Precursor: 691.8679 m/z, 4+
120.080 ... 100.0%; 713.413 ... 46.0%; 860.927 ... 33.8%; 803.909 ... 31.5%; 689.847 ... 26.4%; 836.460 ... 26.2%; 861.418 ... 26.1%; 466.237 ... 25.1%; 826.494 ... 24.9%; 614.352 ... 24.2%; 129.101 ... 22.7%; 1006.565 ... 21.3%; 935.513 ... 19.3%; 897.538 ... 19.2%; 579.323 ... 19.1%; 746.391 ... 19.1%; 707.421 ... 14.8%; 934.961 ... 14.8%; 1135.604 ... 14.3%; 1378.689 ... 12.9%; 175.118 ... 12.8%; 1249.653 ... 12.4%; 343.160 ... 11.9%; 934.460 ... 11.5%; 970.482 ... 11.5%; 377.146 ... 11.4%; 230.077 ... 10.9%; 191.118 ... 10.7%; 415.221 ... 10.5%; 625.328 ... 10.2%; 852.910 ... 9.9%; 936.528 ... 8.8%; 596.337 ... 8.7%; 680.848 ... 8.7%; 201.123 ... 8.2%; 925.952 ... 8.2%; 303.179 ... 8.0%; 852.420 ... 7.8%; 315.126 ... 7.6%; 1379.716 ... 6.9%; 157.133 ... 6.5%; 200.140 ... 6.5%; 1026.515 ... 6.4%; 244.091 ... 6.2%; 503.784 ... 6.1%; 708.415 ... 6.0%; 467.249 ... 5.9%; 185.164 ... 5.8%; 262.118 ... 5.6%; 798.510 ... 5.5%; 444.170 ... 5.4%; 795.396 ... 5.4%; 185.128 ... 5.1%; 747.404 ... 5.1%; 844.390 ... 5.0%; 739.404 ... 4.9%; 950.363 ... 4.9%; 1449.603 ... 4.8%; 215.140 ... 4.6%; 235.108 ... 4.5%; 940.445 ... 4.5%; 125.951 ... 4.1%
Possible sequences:
* AKVDSLVLAFNDLENEAVEKLYQR, probability 99%
PTMs: none
Elemental formula: C123H198N32O40
Calculated mass: 2763.4443 Da
Precursor error: -0.7 ppm
Share of listed intensity explained: 82%
Bonds covered: 19 of 23
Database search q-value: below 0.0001
Neutral mass: 2763.442 Da
Stretches of unproven order: A1-K2, V3-L6
Matched peaks:
120.080	immonium F
157.133	int LA-CO
175.118	y1
185.128	int LA
200.140	b2
201.123	int SL
230.077	int ND
244.091	int EN
262.118	int FN
303.179	y2
315.126	int NEA
343.160	int NDL
377.146	int FND
415.221	int VDSL
444.170	int ENEA
466.237	y3
503.784	y8(2+)
579.323	y4
596.337	b6-H2O
614.352	b6
625.328	y10(2+)
680.848	y11-H2O(2+)
689.847	y11(2+)
707.421	y5
713.413	b7
746.391	y12(2+)
795.396	y13-NH3(2+)
798.510	a8
803.909	y13(2+)
826.494	b8
836.460	y6
852.420	y14-NH3(2+)
860.927	y14(2+)
897.538	b9
925.952	y15-NH3(2+)
934.460	y15(2+)
934.961	y15(2+) M+1
935.513	y7
1006.565	y8
1026.515	y17(2+)
1135.604	y9
1249.653	y10
1378.689	y11

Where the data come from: The enzyme used for digestion was trypsin. The spectra come from Orbitrap Exploris 480, and fragmentation was by HCD.